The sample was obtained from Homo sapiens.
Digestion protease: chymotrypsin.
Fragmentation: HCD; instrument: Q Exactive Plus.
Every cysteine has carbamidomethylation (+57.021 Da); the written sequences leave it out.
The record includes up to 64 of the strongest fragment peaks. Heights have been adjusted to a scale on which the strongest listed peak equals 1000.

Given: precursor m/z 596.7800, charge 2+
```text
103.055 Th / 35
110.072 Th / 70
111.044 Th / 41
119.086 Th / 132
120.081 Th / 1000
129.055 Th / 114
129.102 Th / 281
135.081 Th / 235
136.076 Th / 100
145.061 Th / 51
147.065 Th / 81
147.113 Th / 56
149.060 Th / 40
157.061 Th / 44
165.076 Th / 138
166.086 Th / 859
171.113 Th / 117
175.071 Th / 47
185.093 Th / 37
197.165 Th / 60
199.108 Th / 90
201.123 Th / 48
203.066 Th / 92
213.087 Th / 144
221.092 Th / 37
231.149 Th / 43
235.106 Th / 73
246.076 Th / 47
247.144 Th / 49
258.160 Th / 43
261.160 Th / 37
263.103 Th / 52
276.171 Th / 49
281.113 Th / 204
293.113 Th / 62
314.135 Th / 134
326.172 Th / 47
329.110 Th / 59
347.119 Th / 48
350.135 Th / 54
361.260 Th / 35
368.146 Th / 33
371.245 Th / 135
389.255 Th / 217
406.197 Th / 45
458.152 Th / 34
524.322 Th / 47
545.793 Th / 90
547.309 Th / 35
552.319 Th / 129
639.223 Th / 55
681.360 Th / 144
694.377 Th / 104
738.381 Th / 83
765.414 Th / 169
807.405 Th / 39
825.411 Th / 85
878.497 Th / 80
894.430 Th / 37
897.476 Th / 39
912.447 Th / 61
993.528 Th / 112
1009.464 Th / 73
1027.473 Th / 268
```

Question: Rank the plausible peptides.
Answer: KFIYEGSSDF
Confidence in the match: 99%
Not ruled out: nothing close

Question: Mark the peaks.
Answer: y1+ = 166.086, y2+ = 281.113, y3+ = 368.146, b2+ = 276.171, b3+ = 389.255, b4+ = 552.319, b5+ = 681.360, b6+ = 738.381, b7+ = 825.411, b8+ = 912.447, b9+ = 1027.473, y2-H2O+ = 263.103, y3-H2O+ = 350.135, b2-H2O+ = 258.160, b3-H2O+ = 371.245, b7-H2O+ = 807.405, b8-H2O+ = 894.430, b9-H2O+ = 1009.464, a3+ = 361.260, a4+ = 524.322, internal-GS = 145.061, internal-SS-H2O = 157.061, internal-SS = 175.071, internal-SD = 203.066, internal-FI = 261.160, internal-YE = 293.113, internal-GSSD = 347.119, internal-IYE = 406.197, imm F = 120.081, imm Y = 136.076

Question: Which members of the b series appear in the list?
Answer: b2, b3, b4, b5, b6, b7, b8 and b9.

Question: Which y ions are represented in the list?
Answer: y1, y2 and y3.

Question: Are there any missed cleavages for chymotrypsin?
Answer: Uncut after F2 and Y4; total 2.

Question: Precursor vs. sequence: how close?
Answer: The computed m/z is 596.7797; the error is therefore +0.5 ppm.